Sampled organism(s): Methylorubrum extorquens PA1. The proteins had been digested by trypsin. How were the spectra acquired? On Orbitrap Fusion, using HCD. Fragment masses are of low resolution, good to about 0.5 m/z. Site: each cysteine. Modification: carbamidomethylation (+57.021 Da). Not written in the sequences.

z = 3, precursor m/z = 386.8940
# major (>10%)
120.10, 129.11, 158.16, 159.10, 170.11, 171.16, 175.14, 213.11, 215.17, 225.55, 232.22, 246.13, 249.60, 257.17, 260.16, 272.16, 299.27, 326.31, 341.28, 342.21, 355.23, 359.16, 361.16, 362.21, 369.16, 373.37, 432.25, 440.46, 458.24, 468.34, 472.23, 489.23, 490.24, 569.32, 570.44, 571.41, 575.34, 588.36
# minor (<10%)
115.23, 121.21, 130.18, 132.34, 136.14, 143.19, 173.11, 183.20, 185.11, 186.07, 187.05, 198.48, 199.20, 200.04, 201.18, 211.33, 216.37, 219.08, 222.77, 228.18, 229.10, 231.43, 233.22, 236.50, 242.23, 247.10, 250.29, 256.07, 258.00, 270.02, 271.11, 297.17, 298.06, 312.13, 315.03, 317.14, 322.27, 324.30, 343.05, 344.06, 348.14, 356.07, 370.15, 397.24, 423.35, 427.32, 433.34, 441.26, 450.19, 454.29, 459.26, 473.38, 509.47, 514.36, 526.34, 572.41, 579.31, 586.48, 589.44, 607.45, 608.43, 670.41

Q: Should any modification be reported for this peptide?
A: No.

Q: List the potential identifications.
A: MKLVVVGAEGR 0.99

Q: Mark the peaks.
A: 489.23 -> y5+, 232.22 -> y2+, 175.14 -> y1+, 361.16 -> y3+, 472.23 -> b4+ or y5-NH3+, 490.24 -> y5+ 13C, 215.17 -> y2-NH3+, 571.41 -> b5+, 588.36 -> y6+, 432.25 -> y4+, 260.16 -> b2+, 355.23 -> b3-H2O+ or b7-H2O++, 572.41 -> b5+ 13C, 514.36 -> y10++, 454.29 -> b4-H2O+, 589.44 -> y6+ 13C, 433.34 -> y4+ 13C

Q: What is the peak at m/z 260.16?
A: The ion observed at m/z 260.16 is b2+. It represents the first 2 residues (MK), charge 1+.

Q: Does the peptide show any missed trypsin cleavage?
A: It contains 1, located after K2.